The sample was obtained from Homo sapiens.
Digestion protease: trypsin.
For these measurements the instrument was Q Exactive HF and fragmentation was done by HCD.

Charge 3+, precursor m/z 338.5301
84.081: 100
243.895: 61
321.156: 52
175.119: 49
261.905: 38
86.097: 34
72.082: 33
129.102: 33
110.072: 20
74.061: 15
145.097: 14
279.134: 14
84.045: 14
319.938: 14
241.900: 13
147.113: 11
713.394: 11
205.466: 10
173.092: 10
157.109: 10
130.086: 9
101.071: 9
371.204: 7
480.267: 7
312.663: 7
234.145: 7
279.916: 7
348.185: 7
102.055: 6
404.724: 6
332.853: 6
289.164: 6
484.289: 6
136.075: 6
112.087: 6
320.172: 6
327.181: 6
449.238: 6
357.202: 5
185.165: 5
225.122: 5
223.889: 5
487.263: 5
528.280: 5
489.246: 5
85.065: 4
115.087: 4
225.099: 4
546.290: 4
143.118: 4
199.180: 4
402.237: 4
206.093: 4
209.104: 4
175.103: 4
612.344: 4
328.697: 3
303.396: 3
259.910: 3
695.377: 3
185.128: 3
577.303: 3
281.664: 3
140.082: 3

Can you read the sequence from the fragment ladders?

Precursor record: m/z 338.5301 | charge 3+ | neutral mass 1012.568 Da.

We read the y series from the C-terminus, starting from water plus a proton (19.018):
y1 147.113: +128.095 = K
y2 234.145: +87.032 = S
y3 371.204: +137.059 = H
y4 484.289: +113.085 = L/I
y5 612.344: +128.055 = Q
y6 713.394: +101.050 = T
End of the y ladder to MH+: 300.18 = an open gap

Partial sequence: [300.18 Da]TQLHSK. I and L are not distinguished.

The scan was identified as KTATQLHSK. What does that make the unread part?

Gap 300.18 -> KTA (300.180)
The peptide's calculated mass is 1012.567 Da.

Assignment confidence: 0.98
Ion assignments: 147.113 -> y1; 74.061 -> y1++; 234.145 -> y2; 371.204 -> y3; 484.289 -> y4; 612.344 -> y5; 713.394 -> y6; 357.202 -> y6++; 402.237 -> b4; 129.102 -> y1-H2O; 130.086 -> y1-NH3; 695.377 -> y6-H2O; 332.853 -> prec-NH3+++; 84.045 -> Imm-Q-NH3; 84.081 -> Imm-K-NH3; 86.097 -> Imm-L/I; 101.071 -> Imm-Q; 110.072 -> Imm-H